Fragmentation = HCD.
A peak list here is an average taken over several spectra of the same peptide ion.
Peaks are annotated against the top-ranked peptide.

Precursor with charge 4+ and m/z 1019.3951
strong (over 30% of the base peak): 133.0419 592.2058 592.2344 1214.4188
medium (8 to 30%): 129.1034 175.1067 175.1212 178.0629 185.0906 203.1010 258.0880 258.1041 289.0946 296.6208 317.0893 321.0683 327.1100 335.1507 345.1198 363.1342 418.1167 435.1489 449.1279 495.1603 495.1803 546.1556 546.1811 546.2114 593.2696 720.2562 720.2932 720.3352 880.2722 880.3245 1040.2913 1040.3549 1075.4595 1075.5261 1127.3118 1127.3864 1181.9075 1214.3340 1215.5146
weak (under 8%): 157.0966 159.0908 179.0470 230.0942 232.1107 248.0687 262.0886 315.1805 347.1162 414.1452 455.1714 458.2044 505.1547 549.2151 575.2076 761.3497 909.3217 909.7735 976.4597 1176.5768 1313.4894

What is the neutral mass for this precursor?
The m/z less the proton mass (1.00728), all multiplied by 4, is 4073.551 Da.

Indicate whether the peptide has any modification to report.
Yes, record carbamidomethylation on C3, carbamidomethylation on C12, carbamidomethylation on C17, carbamidomethylation on C18, carbamidomethylation on C22, carbamidomethylation on C23, carbamidomethylation on C27, carbamidomethylation on C28, carbamidomethylation on C31 and carbamidomethylation on C32.

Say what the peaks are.
y1 at 175.1212, y2 at 335.1507, y3 at 495.1803, y4 at 592.2344, y4²⁺ at 296.6208, y5 at 720.2932, y6 at 880.3245, y7 at 1040.3549, y8 at 1127.3864, y9 at 1214.4188, y10 at 1313.4894, y14²⁺ at 909.3217, y18²⁺ at 1181.9075, b2 at 203.1010, b3 at 363.1342, b4 at 549.2151, b8 at 976.4597, b9 at 1075.5261, b10 at 1176.5768, y4-NH3 at 575.2076, b2-H2O at 185.0906, b3-H2O at 345.1198, a2 at 175.1067, PC[Carbamidomethyl]C[Carbamidomethyl] internal at 418.1167, C[Carbamidomethyl]C[Carbamidomethyl]Q internal at 449.1279, PSC[Carbamidomethyl]C[Carbamidomethyl] internal at 505.1547, PC[Carbamidomethyl]C[Carbamidomethyl]Q internal at 546.1811, immonium C(cam) at 133.0419, immonium W at 159.0908

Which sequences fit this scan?
TTC[Carbamidomethyl]WKPTTVTTC[Carbamidomethyl]SSTPC[Carbamidomethyl]C[Carbamidomethyl]QPSC[Carbamidomethyl]C[Carbamidomethyl]VSSC[Carbamidomethyl]C[Carbamidomethyl]QPC[Carbamidomethyl]C[Carbamidomethyl]R (confidence 99%)

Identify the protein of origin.
Keratin-associated protein 9-4 (KRTAP9-4, Q9BYQ2), residues 21 to 53; number of other genes with the same peptide: 2.

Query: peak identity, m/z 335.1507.
m/z 335.1507 = y2; the last 2 residues (CR), charge 1+.